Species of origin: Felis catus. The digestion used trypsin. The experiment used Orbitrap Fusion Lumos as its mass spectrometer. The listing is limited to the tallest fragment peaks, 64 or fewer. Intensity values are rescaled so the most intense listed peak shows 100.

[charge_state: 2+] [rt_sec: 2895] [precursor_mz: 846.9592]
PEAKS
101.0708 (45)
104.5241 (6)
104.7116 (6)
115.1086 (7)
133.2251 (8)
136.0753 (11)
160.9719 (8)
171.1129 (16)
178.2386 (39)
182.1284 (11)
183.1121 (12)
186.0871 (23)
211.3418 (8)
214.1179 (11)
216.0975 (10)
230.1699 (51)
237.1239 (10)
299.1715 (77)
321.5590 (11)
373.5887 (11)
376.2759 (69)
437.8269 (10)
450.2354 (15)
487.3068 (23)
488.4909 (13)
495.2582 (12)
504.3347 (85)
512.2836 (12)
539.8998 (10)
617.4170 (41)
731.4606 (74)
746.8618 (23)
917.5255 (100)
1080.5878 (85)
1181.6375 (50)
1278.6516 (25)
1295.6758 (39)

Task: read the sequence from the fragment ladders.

Precursor m/z = 846.9592, charge = 2+, neutral mass = 1691.904 Da.

y ladder as read from the C-terminus, with water plus a proton (19.018) as the base:
y1 376.2759: +357.2581 = K(+229.16)
y2 504.3347: +128.0588 = Q
y3 617.4170: +113.0823 = L/I
y4 731.4606: +114.0436 = N
y ion 917.5255: +186.0649 = possibly W, or A + D, or E + G
y ion 1080.5878: +163.0623 = Y
y ion 1181.6375: +101.0497 = T
y ion 1295.6758: +114.0383 = N
What is left from the last y ion to MH+: 397.24 = residues left unassigned

We read the b series from the N-terminus, starting from a proton (1.007):
b2 171.1129: +170.1056 = possibly A + V, or G + L/I
b3 299.1715: +128.0586 = Q
b5 512.2836: +213.1121 = possibly G + R, or N + V

Joining the ladders at b 299.1715 and y 1295.6758: 99.07 = V

Together the steps give (170.1056 Da)QVNTY(186.0649 Da)NLQK[TMT6plex], with each open stretch written as its mass. I and L are not distinguished.

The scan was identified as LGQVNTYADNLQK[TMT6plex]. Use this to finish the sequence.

LG weighs 170.106, for the gap of 170.1056.
AD weighs 186.064, for the gap of 186.0649.
Its calculated mass is 1691.905 Da, and the precursor gives 1691.904.

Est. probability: 99%
Annotation: 101.0708 [immonium Q], 136.0753 [immonium Y], 171.1129 [b2], 186.0871 [GQ internal], 214.1179 [VN internal], 216.0975 [NT internal], 230.1699 [tag ion], 299.1715 [b3], 376.2759 [y1], 487.3068 [y2-17], 495.2582 [b5-17], 504.3347 [y2], 512.2836 [b5], 617.4170 [y3], 731.4606 [y4], 917.5255 [y6], 1080.5878 [y7], 1181.6375 [y8], 1278.6516 [y9-17], 1295.6758 [y9]